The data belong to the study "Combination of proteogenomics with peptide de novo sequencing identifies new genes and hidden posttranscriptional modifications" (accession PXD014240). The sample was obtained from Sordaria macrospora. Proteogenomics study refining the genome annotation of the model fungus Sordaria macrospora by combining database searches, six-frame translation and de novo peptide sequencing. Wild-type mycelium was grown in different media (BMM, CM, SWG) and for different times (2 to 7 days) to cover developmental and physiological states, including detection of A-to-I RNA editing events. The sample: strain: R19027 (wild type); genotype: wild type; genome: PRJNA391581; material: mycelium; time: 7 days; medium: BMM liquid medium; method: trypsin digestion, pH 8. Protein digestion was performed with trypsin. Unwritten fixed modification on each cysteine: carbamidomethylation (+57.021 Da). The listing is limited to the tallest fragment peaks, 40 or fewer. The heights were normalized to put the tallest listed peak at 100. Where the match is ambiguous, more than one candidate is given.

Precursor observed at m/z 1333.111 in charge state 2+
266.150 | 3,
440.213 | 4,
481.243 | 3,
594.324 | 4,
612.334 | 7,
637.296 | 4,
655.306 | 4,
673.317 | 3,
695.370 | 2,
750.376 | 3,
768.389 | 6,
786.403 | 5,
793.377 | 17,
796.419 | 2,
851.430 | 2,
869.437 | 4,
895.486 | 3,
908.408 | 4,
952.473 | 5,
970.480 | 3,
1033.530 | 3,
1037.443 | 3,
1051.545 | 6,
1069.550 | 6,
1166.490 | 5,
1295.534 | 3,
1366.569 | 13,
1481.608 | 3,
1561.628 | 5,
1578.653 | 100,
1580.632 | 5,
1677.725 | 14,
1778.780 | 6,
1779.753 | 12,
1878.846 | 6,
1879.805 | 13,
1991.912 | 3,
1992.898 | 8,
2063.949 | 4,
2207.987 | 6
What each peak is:
| m/z | ion |
|---|---|
| 440.213 | b(5)-H2O |
| 655.306 | b(8)-H2O |
| 673.317 | b(8) |
| 768.389 | b(9)-H2O |
| 786.403 | b(9) |
| 793.377 | y(8) |
| 869.437 | b(10)-H2O |
| 908.408 | y(9) |
| 970.480 | b(11)-H2O |
| 1037.443 | y(10) |
| 1069.550 | b(12)-H2O |
| 1166.490 | y(11) |
| 1295.534 | y(12) |
| 1366.569 | y(13) |
| 1481.608 | y(14) |
| 1561.628 | y(15)-NH3 |
| 1578.653 | y(15) |
| 1677.725 | y(16) |
| 1778.780 | y(17) |
| 1879.805 | y(18) |
| 1992.898 | y(19) |
| 2063.949 | y(20) |
| 2207.987 | y(22) |
Ranked matches:
* SSPSVGSALTTVPDAEEEDGSSTANTR (almost certain)
PTMs: none; Chemical formula: C106H173N31O49; Monoisotopic mass: 2664.1998 Da; Backbone bonds with an ion: 14 of 26; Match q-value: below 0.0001; Observed mass: 2664.207 Da; Residues whose order the peaks leave open: S1-V5, G6-S7, G20-R27